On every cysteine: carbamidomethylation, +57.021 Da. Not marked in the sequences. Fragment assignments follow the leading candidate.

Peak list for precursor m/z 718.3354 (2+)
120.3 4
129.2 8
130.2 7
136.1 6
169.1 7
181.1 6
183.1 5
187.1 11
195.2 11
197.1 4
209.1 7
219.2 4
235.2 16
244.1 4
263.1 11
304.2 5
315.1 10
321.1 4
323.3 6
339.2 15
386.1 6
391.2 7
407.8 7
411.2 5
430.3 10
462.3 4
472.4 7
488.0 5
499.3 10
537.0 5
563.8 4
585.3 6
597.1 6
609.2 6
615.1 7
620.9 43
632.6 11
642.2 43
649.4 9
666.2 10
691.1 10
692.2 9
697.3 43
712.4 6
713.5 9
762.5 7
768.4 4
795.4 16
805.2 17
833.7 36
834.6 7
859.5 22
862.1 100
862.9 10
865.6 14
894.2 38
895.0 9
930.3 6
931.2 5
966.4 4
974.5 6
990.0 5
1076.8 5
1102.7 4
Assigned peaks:
120.3	imm(F)
235.2	a(2)
263.1	b(2)
304.2	y(2)-H2O
391.2	b(4)
430.3	y(7) 2+
462.3	b(5)
488.0	y(8) 2+
649.4	y(5)
762.5	y(6)
859.5	y(7)
974.5	y(8)
1102.7	y(10)
Match: DFAGADPIAQQM[Oxidation]R
Probability: 90%
Other candidates: -
Explained intensity: 15%
Bonds covered: 7 of 12
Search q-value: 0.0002
Source protein: Glyoxalase II, GloB (MSMEI_1296, I7FXY9)
Location: 24-36
Organism: Mycolicibacterium smegmatis

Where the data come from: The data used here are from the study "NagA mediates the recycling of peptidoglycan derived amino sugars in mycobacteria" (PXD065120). Taxon: Mycolicibacterium smegmatis. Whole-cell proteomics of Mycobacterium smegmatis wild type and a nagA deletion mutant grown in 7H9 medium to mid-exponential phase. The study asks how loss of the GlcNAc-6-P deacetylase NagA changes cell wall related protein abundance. Recorded for this sample: material: whole cells; medium: Middlebrook 7H9; time: mid-exponential phase (OD600 0.8); genotype: nagA deletion mutant. The digestion used trypsin. Analysis was carried out on Orbitrap Fusion. Low-resolution MS/MS; allow 0.5 m/z on fragment masses.